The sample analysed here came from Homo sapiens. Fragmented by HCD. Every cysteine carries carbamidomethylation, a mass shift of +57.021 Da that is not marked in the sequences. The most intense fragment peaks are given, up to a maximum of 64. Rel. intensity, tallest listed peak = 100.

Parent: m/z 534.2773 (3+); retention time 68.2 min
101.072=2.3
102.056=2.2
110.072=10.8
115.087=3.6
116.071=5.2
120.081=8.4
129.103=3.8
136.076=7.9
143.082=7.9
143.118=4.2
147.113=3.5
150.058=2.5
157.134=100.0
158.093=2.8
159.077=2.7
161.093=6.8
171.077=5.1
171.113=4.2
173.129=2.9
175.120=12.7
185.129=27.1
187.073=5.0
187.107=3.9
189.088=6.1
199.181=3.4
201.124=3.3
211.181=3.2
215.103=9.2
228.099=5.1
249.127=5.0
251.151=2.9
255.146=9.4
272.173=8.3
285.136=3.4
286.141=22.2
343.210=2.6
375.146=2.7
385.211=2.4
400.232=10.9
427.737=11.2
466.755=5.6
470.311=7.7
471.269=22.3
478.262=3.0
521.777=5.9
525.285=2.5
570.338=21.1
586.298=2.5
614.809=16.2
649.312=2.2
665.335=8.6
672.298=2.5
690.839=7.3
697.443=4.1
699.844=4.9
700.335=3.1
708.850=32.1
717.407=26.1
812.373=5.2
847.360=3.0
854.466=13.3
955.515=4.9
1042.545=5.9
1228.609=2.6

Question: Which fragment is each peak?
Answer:
a2	157.13
y14 2+	708.85
b2	185.13
y7	717.41
y5	471.27
y6	570.34
y12 2+	614.81
y8	854.47
y1	175.12
y8 2+	427.74
y4	400.23
immonium H	110.07
y2-NH3	255.15
immonium F	120.08
y2	272.17
ST-CO internal	161.09
ST internal	189.09
y10	1042.55
y10 2+	521.78
ST-H2O internal	171.08
GE internal	187.07
y9	955.52
y14-H2O 2+	699.84
VA internal	171.11
VA-CO internal	143.12
HF internal	285.14
IS internal	201.12
y14-NH3 2+	700.34
y9 2+	478.26
IS-CO internal	173.13
y1-NH3	158.09
TG internal	159.08
y3	343.21
y12	1228.61
y11 2+	586.30
immonium E	102.06

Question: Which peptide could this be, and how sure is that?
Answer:
1. AISTGESTHFVAGAPR 0.99